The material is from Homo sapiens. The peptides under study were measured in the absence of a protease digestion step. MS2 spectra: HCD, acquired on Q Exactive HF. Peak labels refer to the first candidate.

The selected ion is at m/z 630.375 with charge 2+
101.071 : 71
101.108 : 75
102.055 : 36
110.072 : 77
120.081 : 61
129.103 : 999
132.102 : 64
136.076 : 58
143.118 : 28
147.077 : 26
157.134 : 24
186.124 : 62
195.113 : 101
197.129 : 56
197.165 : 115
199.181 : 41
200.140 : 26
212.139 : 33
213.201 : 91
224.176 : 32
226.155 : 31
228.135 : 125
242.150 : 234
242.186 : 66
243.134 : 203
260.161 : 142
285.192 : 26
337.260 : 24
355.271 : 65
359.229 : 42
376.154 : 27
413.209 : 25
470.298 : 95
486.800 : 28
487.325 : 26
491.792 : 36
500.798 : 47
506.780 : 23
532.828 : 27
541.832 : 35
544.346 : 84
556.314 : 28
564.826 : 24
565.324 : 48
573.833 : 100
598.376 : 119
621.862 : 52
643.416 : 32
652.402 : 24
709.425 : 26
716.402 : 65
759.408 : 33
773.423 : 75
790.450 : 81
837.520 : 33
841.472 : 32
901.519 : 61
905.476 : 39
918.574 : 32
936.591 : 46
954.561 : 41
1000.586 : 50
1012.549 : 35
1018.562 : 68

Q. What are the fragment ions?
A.
- Q immonium, 101.071
- a1, 101.108
- y1, 132.102
- b2-H2O, 224.176
- y2-H2O, 242.150
- b2, 242.186
- y2-NH3, 243.134
- y2, 260.161
- int. VGK, 285.192
- b3-H2O, 337.260
- b3, 355.271
- y3, 359.229
- int. LDM[Oxidation], 376.154
- b4, 470.298
- y4, 487.325
- b9-H2O 2+, 491.792
- b9 2+, 500.798
- y5, 544.346
- b10-NH3 2+, 556.314
- b10 2+, 564.826
- prec-CH4SO 2+, 598.376
- prec-NH3 2+, 621.862
- y6, 643.416
- b6-CH4SO, 652.402
- b7-CH4SO, 709.425
- b6, 716.402
- b7, 773.423
- y7, 790.450
- b8-CH4SO, 837.520
- b8, 901.519
- y8, 905.476
- b9-CH4SO, 936.591
- y9-CH4SO, 954.561
- b9, 1000.586
- y9, 1018.562

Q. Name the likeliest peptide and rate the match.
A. KLLDM[Oxidation]VGKVQI (prob. 0.99)

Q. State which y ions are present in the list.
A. y1, y2, y3, y4, y5, y6, y7, y8 and y9.